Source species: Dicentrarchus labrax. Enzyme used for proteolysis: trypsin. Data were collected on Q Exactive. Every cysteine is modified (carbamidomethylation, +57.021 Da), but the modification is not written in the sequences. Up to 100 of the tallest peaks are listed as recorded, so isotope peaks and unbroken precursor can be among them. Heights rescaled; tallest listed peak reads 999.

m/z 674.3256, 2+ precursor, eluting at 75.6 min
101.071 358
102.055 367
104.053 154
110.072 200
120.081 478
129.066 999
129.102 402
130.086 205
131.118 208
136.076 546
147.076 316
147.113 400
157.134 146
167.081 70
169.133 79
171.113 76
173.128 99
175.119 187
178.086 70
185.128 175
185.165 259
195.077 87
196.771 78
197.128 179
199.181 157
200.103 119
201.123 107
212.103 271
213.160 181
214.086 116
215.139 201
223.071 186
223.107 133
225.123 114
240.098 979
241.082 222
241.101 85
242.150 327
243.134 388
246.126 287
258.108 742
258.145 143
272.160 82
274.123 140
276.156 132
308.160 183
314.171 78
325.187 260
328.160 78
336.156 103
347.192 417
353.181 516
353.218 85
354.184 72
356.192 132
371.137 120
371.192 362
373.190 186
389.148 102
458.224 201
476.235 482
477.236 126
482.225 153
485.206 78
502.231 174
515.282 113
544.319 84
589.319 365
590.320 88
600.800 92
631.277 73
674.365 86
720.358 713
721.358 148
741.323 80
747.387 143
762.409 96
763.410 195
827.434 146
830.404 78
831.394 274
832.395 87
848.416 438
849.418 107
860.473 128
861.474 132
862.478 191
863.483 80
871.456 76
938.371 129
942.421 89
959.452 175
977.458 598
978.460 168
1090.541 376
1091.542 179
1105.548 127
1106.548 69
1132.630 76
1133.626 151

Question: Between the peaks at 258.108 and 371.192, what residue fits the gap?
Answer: The peaks are 113.084 apart, matching leucine or isoleucine (L/I) with residue mass 113.084.

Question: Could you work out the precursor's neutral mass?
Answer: It comes to 1346.637 Da, via (m/z − 1.00728) × 2.

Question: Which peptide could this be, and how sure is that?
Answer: EQLEQMIEAEK
Estimated confidence: high, 99%

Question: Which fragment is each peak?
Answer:
Q immonium: 101.071
a1: 102.055
M immonium: 104.053
y1-H2O: 129.102
y1-NH3: 130.086
y1: 147.113
internal LE-CO: 215.139
internal LE-H2O: 225.123
b2-H2O: 240.098
b2-NH3: 241.082
b2-H2O 13C: 241.101
internal QL: 242.150
internal LE: 243.134
b2: 258.108
y2-H2O: 258.145
y2: 276.156
internal IEA: 314.171
y3: 347.192
b3-H2O: 353.181
b3-H2O 13C: 354.184
internal EQM-H2O: 371.137
b3: 371.192
internal QMI: 373.190
internal EQM: 389.148
y4-H2O: 458.224
y4: 476.235
y4 13C: 477.236
b4-H2O: 482.225
internal LEQM: 502.231
y5: 589.319
y5 13C: 590.320
y10-H2O++: 600.800
y6: 720.358
y6 13C: 721.358
b6-H2O: 741.323
y7-H2O: 830.404
y7-NH3: 831.394
y7-NH3 13C: 832.395
y7: 848.416
y7 13C: 849.418
y8-H2O: 959.452
y8: 977.458
y8 13C: 978.460
y9: 1090.541
y9 13C: 1091.542